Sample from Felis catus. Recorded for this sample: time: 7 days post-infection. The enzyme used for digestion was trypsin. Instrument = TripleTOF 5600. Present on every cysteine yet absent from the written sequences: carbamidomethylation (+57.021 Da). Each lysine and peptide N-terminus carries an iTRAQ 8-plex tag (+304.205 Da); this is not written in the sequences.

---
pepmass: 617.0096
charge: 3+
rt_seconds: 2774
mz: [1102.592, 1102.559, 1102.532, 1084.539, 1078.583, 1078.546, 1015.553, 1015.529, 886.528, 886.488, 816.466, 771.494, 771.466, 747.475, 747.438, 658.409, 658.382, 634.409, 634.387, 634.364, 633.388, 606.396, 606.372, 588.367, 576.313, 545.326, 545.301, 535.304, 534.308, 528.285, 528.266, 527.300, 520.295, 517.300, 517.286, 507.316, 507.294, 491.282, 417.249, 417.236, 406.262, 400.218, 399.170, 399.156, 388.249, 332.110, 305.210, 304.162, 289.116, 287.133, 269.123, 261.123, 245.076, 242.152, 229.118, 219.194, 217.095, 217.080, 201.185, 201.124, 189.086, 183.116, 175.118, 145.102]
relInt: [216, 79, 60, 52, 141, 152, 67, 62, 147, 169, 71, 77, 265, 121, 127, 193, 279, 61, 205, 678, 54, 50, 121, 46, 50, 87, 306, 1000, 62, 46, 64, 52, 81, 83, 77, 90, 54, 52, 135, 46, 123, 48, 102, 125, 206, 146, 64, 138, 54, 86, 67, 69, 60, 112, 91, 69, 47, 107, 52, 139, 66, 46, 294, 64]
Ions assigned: 535.304 = b2; 634.364 = b3; 545.301 = y4; 175.118 = y1; 658.382 = y5; 771.466 = y6; 886.488 = y7; 1078.546 = b7; 332.110 = internal SED; 201.124 = internal LS; 304.162 = y2; 417.249 = y3; 747.438 = b4; 406.262 = b1; 606.372 = a3; 217.080 = internal SE; 229.118 = internal EV; 507.316 = a2; 287.133 = y2-NH3; 1102.559 = y9; 517.286 = b2-H2O; 816.466 = b5-H2O; 1015.553 = y8; 189.086 = internal SE-CO; 305.210 = cleaved tag; 245.076 = internal ED; 1084.539 = y9-H2O; 527.300 = y4-H2O; 400.218 = y3-NH3; 528.285 = y4-NH3
Peptide call: TEVLSEDLLQIER
Posterior probability: 0.99
Lower-ranked matches: -
Elemental formula: C73[13C]7H137N20[15N]O28
Calculated mass: 1848.0147 Da
Error: -4.2 ppm
Intensity explained: 63%
Bond coverage: 12 of 12
Protein: Rho GTPase activating protein 17 (ARHGAP17, A0ABI7YBR3)
Protein positions: 22-34
Measured neutral mass: 1848.007 Da